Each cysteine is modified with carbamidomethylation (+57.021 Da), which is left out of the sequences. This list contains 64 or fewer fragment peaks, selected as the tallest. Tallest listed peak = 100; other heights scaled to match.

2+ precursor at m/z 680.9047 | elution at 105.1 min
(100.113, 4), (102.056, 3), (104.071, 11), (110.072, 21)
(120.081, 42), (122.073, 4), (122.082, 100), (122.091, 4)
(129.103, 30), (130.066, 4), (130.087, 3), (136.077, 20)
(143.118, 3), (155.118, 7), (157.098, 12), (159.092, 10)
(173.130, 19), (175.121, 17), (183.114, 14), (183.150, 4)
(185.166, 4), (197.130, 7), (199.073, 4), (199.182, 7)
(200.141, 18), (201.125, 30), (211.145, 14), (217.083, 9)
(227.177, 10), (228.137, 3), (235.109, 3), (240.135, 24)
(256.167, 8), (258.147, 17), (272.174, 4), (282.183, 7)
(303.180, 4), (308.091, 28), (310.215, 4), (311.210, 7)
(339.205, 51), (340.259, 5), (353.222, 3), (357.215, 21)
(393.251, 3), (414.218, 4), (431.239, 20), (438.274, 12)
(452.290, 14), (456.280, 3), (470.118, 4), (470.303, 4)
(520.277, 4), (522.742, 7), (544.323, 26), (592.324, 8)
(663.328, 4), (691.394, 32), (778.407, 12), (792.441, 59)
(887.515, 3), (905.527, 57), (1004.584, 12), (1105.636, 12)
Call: VGVTVLTFIQQR - secure, 99%
PTMs: none
Molecular formula: C62H105N17O17
Calculated mass: 1359.7874 Da
Mass error: +5.4 ppm
Intensity explained: 56%
Cleavages seen: 10 of 11
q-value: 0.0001
Order taken from the database: V1-G2
Fragment annotation: {"175.12": "y1", "303.18": "y2", "431.24": "y3", "544.32": "y4", "691.39": "y5", "792.44": "y6", "905.53": "y7", "1105.64": "y9", "157.10": "b2", "256.17": "b3", "357.22": "b4", "456.28": "b5", "887.52": "y7-H2O", "339.21": "b4-H2O", "438.27": "b5-H2O", "129.10": "a2", "173.13": "int. VT-CO", "183.11": "int. VT-H2O", "201.13": "int. VT", "240.14": "int. GVT-H2O", "258.15": "int. GVT", "120.08": "F immonium"}

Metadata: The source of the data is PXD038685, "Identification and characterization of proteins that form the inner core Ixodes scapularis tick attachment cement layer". Species in the dataset: Ixodes scapularis and Oryctolagus cuniculus. Experimental condition: extract: urea protein extract, trypsin digest. Digest: trypsin. Instrument of acquisition: Q Exactive HF.